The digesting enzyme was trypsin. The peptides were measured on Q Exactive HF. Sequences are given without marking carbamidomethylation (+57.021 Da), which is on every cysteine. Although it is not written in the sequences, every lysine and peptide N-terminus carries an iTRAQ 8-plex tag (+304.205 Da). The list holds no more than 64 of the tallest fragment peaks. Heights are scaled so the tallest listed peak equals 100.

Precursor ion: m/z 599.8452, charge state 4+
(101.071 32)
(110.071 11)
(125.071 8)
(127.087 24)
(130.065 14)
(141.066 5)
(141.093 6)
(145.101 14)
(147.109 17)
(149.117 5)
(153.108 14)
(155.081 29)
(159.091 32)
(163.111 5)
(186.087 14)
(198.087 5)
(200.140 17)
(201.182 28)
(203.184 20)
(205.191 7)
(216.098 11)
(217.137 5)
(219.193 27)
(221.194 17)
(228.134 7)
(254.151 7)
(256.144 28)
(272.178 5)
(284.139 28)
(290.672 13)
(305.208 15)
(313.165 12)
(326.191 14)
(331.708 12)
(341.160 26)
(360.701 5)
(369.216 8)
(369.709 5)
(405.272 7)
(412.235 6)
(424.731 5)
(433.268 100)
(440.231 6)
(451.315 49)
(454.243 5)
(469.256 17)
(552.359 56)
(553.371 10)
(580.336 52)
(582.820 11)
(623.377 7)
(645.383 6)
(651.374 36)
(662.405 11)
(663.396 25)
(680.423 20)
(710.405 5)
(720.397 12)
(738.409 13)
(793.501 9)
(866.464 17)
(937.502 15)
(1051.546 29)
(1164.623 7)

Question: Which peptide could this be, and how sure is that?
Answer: QFASQANIVGPWIQTK
Estimated probability: 0.99

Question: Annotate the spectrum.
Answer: 101.071 imm. Q | 127.087 internal-GP-CO | 155.081 internal-GP | 159.091 imm. W | 186.087 internal-AN | 198.087 internal-SQ-H2O | 200.140 internal-NI-CO | 216.098 internal-SQ | 228.134 internal-NI | 254.151 internal-VGP | 256.144 internal-PW-CO | 284.139 internal-PW | 305.208 intact tag | 331.708 y3-H2O++ | 341.160 internal-GPW | 405.272 a1 | 433.268 b1 | 451.315 y1 | 454.243 internal-GPWI | 552.359 y2 | 580.336 b2 | 623.377 a3 | 651.374 b3 | 662.405 y3-H2O | 663.396 y3-NH3 | 680.423 y3 | 710.405 a4 | 720.397 b4-H2O | 738.409 b4 | 793.501 y4 | 866.464 b5 | 937.502 b6 | 1051.546 b7 | 1164.623 b8

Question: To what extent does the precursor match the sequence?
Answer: Theory gives m/z 599.8441; the error is then +1.8 ppm.

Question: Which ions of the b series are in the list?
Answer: b1, b2, b3, b4, b5, b6, b7 and b8.